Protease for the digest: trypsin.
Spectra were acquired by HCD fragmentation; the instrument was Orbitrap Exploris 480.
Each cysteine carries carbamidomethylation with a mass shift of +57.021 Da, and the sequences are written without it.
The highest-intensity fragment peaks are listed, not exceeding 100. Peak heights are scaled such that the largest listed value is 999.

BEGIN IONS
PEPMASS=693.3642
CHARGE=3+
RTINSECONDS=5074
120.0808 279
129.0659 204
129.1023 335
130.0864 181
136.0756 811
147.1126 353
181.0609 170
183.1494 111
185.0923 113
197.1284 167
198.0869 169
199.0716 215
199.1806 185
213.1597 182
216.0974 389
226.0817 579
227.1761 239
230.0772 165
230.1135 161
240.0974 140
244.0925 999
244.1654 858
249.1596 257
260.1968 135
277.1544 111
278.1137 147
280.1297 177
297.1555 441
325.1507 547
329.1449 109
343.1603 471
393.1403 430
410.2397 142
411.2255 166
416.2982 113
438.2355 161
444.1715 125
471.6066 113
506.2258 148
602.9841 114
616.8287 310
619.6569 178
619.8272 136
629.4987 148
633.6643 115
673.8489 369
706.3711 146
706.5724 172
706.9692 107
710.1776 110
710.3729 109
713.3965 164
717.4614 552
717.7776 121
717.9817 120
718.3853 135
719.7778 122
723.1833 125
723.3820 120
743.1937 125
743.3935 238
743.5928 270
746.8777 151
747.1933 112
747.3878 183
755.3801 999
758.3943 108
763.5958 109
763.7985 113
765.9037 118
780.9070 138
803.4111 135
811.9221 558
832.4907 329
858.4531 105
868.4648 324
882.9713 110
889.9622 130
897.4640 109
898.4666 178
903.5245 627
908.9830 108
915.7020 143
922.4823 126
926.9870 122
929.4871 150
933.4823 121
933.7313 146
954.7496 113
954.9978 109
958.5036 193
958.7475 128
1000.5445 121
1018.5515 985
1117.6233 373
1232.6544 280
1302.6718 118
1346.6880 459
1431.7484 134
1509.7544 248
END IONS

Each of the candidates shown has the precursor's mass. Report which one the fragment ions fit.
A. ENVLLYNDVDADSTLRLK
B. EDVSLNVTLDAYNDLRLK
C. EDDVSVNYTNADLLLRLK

A fits best. Per candidate, the matched b and y ions number 18 for A, 3 for B and 3 for C.

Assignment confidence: 0.99
What each peak is: y1-18 129.1023; y1-17 130.0864; immonium Y 136.0756; y1 147.1126; int(LL-28) 199.1806; int(VL) 213.1597; a2 216.0974; b2-18 226.0817; int(LL) 227.1761; int(ND) 230.0772; b2 244.0925; int(LY-28) 249.1596; y2 260.1968; int(LY) 277.1544; int(YN) 278.1137; b3-18 325.1507; int(NDV) 329.1449; b3 343.1603; int(YND) 393.1403; y3 416.2982; b4-18 438.2355; int(NDVD) 444.1715; int(LYND) 506.2258; y11^2 616.8287; y12^2 673.8489; y6 717.4614; y13^2 755.3801; y14-17^2 803.4111; y14^2 811.9221; y7 832.4907; y15^2 868.4648; y8 903.5245; y9-18 1000.5445; y9 1018.5515; y10 1117.6233; y11 1232.6544; y12 1346.6880; y13 1509.7544